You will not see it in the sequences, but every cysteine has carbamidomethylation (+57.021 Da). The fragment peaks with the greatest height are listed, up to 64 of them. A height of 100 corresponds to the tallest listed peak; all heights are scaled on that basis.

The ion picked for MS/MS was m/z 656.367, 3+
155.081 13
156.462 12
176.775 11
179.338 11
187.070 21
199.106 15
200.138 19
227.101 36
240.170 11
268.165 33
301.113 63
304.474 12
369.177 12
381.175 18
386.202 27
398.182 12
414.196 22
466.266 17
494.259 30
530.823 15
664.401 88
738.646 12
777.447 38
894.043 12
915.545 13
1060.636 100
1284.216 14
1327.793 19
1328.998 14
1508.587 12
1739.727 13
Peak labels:
y9	1060.636
y9++	530.823
y12 +PGI	1327.793
y12++	664.401
y14++ +PE	777.447
b2 +GE	187.070
b3 +N	301.113
b4 +I	414.196
a4	386.202
PG internal	155.081
PE-CO internal	199.106
PE internal	227.101
PGI internal	268.165
PEPG internal	381.175
PEPGI internal	494.259
Putative peptide: GENIPEPGIPESFKVLLK [high]
Elemental formula: C91H147N21O27
Calculated monoisotopic mass: 1966.0775 Da
Explained intensity: 72%
Bonds covered: 5 of 17
Neutral mass: 1966.079 Da

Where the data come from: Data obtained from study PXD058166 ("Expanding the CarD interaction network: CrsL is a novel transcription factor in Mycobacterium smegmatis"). The sample under study is from Mycolicibacterium smegmatis. Recorded for this sample: material: cells; genotype: ApeB-FLAG; treatment: anhydrotetracycline induction; dose: 10 ng/mL anhydrotetracycline; time: exponential phase (6 h); medium: Middlebrook 7H9 with 0.2% glycerol and 0.05% Tween 80; extract: anti-FLAG immunoprecipitation eluate. Proteolysis: trypsin. Acquisition: HCD on Orbitrap Fusion Lumos.